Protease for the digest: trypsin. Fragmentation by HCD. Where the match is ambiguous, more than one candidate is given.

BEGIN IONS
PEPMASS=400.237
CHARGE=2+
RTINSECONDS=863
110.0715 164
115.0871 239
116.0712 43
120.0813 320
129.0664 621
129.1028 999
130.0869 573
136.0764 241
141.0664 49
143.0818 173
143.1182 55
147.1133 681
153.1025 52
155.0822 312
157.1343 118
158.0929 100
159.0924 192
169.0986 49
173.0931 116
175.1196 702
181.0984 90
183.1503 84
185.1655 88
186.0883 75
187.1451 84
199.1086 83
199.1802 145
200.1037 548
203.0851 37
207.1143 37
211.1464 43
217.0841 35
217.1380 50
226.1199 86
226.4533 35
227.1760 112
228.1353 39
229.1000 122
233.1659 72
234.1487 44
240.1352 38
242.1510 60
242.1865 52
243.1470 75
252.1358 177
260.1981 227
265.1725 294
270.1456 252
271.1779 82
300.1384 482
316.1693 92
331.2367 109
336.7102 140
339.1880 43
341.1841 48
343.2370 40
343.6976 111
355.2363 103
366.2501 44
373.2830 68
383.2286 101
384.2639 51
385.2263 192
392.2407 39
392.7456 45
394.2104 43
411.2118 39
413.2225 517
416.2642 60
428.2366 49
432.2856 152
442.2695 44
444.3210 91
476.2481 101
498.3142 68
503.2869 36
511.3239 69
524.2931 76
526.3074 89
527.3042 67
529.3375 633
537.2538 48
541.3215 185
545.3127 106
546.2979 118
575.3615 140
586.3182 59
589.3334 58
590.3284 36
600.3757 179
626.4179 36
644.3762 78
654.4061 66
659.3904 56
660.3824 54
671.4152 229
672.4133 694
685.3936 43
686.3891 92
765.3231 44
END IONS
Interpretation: GAAAPTALK (0.99)
Modifications: none; Formula: C35H62N10O11; Calculated monoisotopic mass: 798.4600 Da; Bond coverage: 7 of 8; Observed mass: 798.459 Da; Order not fixed by the main ion series: G1-A2
Peak identities:
m/z 129.0664: b2
m/z 129.1028: y1-H2O
m/z 130.0869: y1-NH3
m/z 147.1133: y1
m/z 200.1037: b3
m/z 240.1352: internal-AAP
m/z 242.1865: y2-H2O
m/z 252.1358: internal-APT-H2O
m/z 260.1981: y2
m/z 265.1725: y5²⁺
m/z 270.1456: internal-APT
m/z 331.2367: y3
m/z 341.1841: internal-AAPT
m/z 383.2286: internal-PTAL
m/z 432.2856: y4
m/z 511.3239: y5-H2O
m/z 529.3375: y5
m/z 600.3757: y6
m/z 671.4152: y7